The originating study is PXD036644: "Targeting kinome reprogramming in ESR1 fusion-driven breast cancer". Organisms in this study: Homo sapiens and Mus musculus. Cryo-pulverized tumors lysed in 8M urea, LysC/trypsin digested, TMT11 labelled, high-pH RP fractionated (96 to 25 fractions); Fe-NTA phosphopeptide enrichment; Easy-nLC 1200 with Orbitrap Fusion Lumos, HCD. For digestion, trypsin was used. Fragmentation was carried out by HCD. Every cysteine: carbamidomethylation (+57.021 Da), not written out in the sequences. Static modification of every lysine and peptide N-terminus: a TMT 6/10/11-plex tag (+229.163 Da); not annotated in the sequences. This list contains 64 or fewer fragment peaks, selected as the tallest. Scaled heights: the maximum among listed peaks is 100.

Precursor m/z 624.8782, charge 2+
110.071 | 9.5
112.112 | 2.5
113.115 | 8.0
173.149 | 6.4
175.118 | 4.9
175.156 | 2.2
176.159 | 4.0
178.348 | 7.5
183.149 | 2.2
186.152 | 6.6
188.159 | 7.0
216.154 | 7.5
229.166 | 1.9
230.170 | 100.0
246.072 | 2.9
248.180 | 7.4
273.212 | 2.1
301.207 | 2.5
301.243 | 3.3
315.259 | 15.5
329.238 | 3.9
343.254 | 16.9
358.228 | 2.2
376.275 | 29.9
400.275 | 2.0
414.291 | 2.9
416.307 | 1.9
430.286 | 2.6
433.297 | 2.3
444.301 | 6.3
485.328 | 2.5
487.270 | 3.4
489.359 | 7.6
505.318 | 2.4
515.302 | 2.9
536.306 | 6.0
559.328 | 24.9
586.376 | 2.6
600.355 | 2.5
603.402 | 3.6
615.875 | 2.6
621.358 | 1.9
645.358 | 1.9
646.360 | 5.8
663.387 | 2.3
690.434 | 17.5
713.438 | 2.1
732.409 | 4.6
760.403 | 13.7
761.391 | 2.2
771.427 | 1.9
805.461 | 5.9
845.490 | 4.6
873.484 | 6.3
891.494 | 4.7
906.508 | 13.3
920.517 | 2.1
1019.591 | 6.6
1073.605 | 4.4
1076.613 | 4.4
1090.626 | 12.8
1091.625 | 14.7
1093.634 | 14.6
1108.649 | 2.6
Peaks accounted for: 376.275 (y1 +K), 489.359 (y2 +L), 603.402 (y3 +N), 690.434 (y4 +S), 805.461 (y5 +D), 906.508 (y6 +T), 343.254 (b1 +L), 444.301 (b2 +T), 559.328 (b3 +D), 646.360 (b4 +S), 760.403 (b5 +N), 873.484 (b6 +L), 586.376 (y3-NH3), 315.259 (a1), 416.307 (a2), 732.409 (a5), 845.490 (a6), 615.875 (p-H2O(2+)), 230.170 (whole tag)
Top hit: LTDSNLK
Confidence: almost certain
Modifications: only the fixed ones
Formula: C49[13C]8H99N11[15N]2O17
Calculated monoisotopic mass: 1247.7491 Da
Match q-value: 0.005
Neutral mass: 1247.742 Da
Residues the ladder does not order: none